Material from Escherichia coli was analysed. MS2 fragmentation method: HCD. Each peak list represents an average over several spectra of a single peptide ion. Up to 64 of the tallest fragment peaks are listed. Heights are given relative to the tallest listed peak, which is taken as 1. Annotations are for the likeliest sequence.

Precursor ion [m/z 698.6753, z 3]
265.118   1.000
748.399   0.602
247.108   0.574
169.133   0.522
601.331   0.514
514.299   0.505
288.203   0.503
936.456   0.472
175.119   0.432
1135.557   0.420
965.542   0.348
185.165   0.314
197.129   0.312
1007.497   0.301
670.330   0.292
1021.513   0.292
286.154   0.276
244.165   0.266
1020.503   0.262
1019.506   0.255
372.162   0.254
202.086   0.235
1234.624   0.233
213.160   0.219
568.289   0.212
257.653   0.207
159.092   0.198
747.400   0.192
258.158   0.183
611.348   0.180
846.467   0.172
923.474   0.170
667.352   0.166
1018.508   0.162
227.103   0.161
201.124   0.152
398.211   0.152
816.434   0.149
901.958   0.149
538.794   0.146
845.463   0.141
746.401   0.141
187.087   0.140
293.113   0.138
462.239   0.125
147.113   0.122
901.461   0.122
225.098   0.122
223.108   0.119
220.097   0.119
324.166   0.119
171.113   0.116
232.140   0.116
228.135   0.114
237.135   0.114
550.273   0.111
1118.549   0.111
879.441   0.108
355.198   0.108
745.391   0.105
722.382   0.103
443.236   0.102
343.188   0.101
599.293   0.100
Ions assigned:
175.119,y1 +R
288.203,y2 +L
514.299,y4 +PE
257.653,y4 2+
601.331,y5 +S
748.399,y6 +F
879.441,y7 +M
936.456,y8 +G
1007.497,y9 +A
1135.557,y10 +Q
1234.624,y11 +V
901.461,y16 2+
293.113,b2 +EY
599.293,b11-H2O 2+
265.118,a2
169.133,int(PV-CO)
197.129,int(PV)
225.098,int(SH)
227.103,int(PE)
228.135,int(VQ)
237.135,int(HV)
324.166,int(SHV)
372.162,int(FSH)
568.289,int(PVFSH)
667.352,int(PVFSHV)
901.958,y16 2+ isotope
Candidate: EYPVFSHVQAGMFSPELR
Posterior probability: 99%
PTMs: none
Elemental formula: C96H140N24O27S
Theoretical neutral mass: 2093.0040 Da
Matched intensity: 53%
Bonds covered: 11 of 17